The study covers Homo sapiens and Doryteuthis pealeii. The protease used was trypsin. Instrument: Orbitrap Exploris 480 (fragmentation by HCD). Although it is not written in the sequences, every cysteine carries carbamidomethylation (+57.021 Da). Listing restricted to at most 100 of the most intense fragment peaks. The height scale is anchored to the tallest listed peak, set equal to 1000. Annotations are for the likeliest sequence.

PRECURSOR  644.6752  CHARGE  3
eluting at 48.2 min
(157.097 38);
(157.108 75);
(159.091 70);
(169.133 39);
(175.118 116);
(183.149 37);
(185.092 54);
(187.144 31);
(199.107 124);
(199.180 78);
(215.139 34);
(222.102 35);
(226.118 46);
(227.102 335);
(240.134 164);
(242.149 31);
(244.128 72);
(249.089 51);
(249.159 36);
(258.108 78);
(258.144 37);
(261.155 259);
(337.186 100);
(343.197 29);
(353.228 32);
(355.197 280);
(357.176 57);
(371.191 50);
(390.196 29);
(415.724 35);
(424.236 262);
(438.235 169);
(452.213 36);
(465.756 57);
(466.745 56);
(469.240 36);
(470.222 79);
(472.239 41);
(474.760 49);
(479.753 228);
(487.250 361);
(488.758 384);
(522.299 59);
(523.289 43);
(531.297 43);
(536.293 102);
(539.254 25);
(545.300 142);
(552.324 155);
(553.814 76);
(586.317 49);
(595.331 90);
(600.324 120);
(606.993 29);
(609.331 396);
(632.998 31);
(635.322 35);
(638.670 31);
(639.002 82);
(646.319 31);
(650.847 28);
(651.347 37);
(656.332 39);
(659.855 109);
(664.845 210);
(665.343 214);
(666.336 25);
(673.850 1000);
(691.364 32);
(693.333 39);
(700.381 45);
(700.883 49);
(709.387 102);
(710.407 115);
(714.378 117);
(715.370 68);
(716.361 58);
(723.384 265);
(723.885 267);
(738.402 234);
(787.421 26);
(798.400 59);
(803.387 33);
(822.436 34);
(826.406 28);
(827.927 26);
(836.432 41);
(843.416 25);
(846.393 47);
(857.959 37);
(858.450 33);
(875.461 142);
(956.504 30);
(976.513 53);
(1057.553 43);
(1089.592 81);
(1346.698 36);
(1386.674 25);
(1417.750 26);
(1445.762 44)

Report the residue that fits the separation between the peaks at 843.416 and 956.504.
The residue matching the gap of 113.088 is leucine or isoleucine (L/I), residue mass 113.084.

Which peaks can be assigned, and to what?
261.16 [y2 +KN], 390.20 [y3 +E], 487.25 [y4 +P], 244.13 [y4^2], 586.32 [y5 +V], 843.42 [y7 +QE], 956.50 [y8 +L], 1057.55 [y9 +T], 353.23 [b3 +RPV], 552.32 [b5 +AQ], 738.40 [b6 +W], 875.46 [b7 +H], 438.24 [b7^2], 976.51 [b8 +T], 488.76 [b8^2], 1089.59 [b9 +L], 545.30 [b9^2], 609.33 [b10^2 +Q], 1346.70 [b11 +E], 673.85 [b11^2], 1445.76 [b12 +V], 723.38 [b12^2], 836.43 [b14^2 +PE], 469.24 [y4-H2O], 470.22 [y4-NH3], 479.75 [b8-H2O^2], 536.29 [b9-H2O^2], 600.32 [b10-H2O^2], 664.85 [b11-H2O^2], 665.34 [b11-NH3^2], 714.38 [b12-H2O^2], 710.41 [a6], 638.67 [precursor-H2O^3], 639.00 [precursor-NH3^3], 187.14 [int(TL-CO)], 199.11 [int(PE-CO)], 215.14 [int(TL)], 227.10 [int(PE)], 240.13 [int(EK-H2O)], 242.15 [int(LQ)], 258.11 [int(QE)], 258.14 [int(EK)], 337.19 [int(PEK-H2O)], 343.20 [int(TLQ)], 355.20 [int(PEK)], 357.18 [int(QEV)], 371.19 [int(LQE)], 472.24 [int(TLQE)], 159.09 [imm(W)], 723.89 [b12^2 M+1]

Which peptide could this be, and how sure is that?
RPVAQWHTLQEVPEKN (confidence 0.99)

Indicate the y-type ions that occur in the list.
y2, y3, y4, y5, y7, y8 and y9.

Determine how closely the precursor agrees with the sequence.
We calculate m/z 644.6744, so the error is +1.3 ppm.

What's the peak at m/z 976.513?
Assignment for m/z 976.513: b8, i.e. the first 8 residues (RPVAQWHT), charge 1+.